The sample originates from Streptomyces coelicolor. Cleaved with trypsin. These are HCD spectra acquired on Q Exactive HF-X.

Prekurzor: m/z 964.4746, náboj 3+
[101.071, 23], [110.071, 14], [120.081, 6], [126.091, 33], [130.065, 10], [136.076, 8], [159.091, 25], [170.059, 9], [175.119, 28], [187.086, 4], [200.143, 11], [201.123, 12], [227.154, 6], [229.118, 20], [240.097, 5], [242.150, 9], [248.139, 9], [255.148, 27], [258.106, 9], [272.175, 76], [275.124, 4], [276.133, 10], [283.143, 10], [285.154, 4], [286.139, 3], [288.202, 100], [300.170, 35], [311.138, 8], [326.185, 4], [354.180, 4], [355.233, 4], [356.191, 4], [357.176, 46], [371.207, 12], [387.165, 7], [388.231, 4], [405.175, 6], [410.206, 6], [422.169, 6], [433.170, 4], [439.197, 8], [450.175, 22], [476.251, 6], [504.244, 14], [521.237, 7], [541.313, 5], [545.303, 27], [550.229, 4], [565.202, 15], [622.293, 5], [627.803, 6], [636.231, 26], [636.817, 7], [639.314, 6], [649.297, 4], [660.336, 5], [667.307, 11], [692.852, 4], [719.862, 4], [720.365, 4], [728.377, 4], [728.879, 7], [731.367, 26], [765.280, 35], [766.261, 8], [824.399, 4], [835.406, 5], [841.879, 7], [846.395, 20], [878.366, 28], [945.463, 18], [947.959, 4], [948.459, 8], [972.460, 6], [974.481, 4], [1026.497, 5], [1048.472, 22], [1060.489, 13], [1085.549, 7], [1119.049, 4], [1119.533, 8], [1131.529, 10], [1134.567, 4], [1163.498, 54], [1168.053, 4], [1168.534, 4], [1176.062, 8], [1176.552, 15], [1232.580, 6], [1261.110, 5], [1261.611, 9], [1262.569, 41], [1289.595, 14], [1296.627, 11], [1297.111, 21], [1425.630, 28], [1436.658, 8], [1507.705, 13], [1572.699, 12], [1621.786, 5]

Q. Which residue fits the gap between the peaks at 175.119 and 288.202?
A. The separation is 113.083, consistent with leucine or isoleucine (L/I) at residue mass 113.084.

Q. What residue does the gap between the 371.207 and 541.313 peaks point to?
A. Measured gap 170.106 versus residue mass 170.106: a match to lysine (K) with acetylation.

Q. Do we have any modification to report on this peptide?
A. Modified: yes (acetylation on K4).

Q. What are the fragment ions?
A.
m/z 175.119: y1+ +R
m/z 288.202: y2+ +I
m/z 545.303: y5+ +AAD
m/z 660.336: y6+ +D
m/z 731.367: y7+ +A
m/z 846.395: y8+ +D
m/z 945.463: y9+ +V
m/z 1060.489: y10+ +D
m/z 1131.529: y11+ +A
m/z 1232.580: y12+ +T
m/z 1289.595: y13+ +G
m/z 1436.658: y14+ +F
m/z 1507.705: y15+ +A
m/z 947.959: y18++ +HHI
m/z 1176.062: y23++
m/z 1261.110: y24++ +K[Acetyl]
m/z 1296.627: y25++ +A
m/z 300.170: b2+ +WL
m/z 371.207: b3+ +A
m/z 541.313: b4+ +K[Acetyl]
m/z 1134.567: b10+
m/z 692.852: b12++ +HI
m/z 728.377: b13++ +A
m/z 824.399: b7-NH3+
m/z 627.803: b11-NH3++
m/z 719.862: b13-NH3++
m/z 272.175: a2+
m/z 201.123: int DI-CO
m/z 229.118: int DI
m/z 242.150: int AK[Acetyl]
m/z 258.106: int ADA
m/z 275.124: int HH
m/z 276.133: int AFG
m/z 285.154: int K[Acetyl]N
m/z 286.139: int EGV
m/z 355.233: int LAK[Acetyl]
m/z 356.191: int AK[Acetyl]N
m/z 110.071: imm H
m/z 120.081: imm F
m/z 126.091: imm K(ac)-NH3
m/z 159.091: imm W
m/z 720.365: b13-NH3++ isotope
m/z 728.879: b13++ isotope
m/z 948.459: y18++ isotope
m/z 1261.611: y24++ isotope

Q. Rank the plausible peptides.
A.
  WLAK[Acetyl]NGEGVHHIAFGTADVDADAADIR: 0.99

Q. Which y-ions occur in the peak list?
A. y1, y2, y5, y6, y7, y8, y9, y10, y11, y12, y13, y14, y15, y18, y23, y24 and y25.